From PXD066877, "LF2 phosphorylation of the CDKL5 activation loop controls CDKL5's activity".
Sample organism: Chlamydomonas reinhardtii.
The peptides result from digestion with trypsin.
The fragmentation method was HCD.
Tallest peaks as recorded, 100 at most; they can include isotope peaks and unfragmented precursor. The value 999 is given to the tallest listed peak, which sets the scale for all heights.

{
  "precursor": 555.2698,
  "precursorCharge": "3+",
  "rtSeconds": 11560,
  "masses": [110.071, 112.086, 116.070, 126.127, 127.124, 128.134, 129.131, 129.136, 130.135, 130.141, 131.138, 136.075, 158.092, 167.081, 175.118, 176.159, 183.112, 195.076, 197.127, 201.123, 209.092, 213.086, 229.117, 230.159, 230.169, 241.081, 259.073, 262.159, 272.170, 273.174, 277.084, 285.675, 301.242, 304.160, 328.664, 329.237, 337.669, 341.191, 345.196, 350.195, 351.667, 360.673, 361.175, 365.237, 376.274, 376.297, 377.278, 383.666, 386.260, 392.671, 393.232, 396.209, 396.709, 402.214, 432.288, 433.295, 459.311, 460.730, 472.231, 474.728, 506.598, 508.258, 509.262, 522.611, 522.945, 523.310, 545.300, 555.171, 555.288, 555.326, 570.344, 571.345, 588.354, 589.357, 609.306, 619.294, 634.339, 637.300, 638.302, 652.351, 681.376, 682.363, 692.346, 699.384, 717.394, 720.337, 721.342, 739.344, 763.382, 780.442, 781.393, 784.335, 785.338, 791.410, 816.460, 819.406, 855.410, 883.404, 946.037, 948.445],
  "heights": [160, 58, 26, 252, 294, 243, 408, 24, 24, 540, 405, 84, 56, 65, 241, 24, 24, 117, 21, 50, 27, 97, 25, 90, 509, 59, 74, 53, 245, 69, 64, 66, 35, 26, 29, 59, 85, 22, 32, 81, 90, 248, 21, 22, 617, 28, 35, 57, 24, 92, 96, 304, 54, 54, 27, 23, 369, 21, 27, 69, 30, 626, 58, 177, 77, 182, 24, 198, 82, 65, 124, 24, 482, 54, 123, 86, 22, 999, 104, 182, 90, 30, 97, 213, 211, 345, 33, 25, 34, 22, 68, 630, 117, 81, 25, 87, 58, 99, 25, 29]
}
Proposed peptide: (tmt)-YDEM(ox)VEEM(ox)K(tmt), 99%
Elemental formula: C65[13C]8H116N12[15N]2O25S2 | Protein: 14-3-3-like protein (P52908) | Position in protein: 21-29 | Species: Chlamydomonas reinhardtii | Observed mass: 1662.788 Da | Residues the ladder does not order: none
Matched peaks: tag reporter = 126.13, tag reporter = 127.12, tag reporter = 128.13, tag reporter = 129.13, tag reporter = 129.14, tag reporter = 130.14, tag reporter = 130.14, tag reporter = 131.14, Y immonium = 136.08, y2-CH4SO^2 = 230.16, whole tag = 230.17, y2^2 = 262.16, a1 = 365.24, y1 = 376.27, y1+i = 377.28, b1 = 393.23, y2-CH4SO = 459.31, b2 = 508.26, b2+i = 509.26, y2 = 523.31, y3-CH4SO = 588.35, y3-CH4SO+i = 589.36, a3 = 609.31, b3-H2O = 619.29, y3-H2O = 634.34, b3 = 637.30, b3+i = 638.30, y3 = 652.35, y4-CH4SO = 717.39, b4-CH4SO = 720.34, b4-CH4SO+i = 721.34, y4-H2O = 763.38, y4 = 781.39, b4 = 784.34, b4+i = 785.34, y5-CH4SO = 816.46, b5-CH4SO = 819.41, a5 = 855.41, b5 = 883.40, b6-CH4SO = 948.45